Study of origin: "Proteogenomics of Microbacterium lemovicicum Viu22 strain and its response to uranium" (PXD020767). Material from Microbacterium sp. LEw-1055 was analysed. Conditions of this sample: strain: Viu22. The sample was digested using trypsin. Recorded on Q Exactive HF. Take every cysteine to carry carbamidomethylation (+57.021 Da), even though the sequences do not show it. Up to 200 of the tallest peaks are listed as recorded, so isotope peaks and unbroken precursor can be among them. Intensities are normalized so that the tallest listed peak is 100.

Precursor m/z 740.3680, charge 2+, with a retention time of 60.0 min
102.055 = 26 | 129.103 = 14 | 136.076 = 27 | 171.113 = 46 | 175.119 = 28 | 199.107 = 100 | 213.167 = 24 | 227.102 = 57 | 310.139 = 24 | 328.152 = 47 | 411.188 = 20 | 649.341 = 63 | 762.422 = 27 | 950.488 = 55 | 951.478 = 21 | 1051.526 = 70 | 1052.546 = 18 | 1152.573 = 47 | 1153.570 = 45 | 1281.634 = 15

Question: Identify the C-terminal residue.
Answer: Arginine, R.

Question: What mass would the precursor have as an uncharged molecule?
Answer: That works out to 1478.721 Da: (m/z − 1.00728) × 2.

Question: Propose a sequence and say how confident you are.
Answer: TPETTGMIGAAQFR
Conf.: 99%

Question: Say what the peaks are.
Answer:
- 175.12: y1
- 649.34: y6
- 762.42: y7
- 950.49: y9
- 1051.53: y10
- 1152.57: y11
- 1281.63: y12
- 199.11: b2
- 328.15: b3
- 310.14: b3-H2O
- 411.19: b4-H2O
- 171.11: a2
- 227.10: internal-PE
- 102.06: immonium E
- 1153.57: y11 isotope

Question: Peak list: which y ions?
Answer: y1, y6, y7, y9, y10, y11 and y12.

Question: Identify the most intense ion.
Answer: m/z 199.107 is due to b2, that is, the first 2 residues (TP), charge 1+.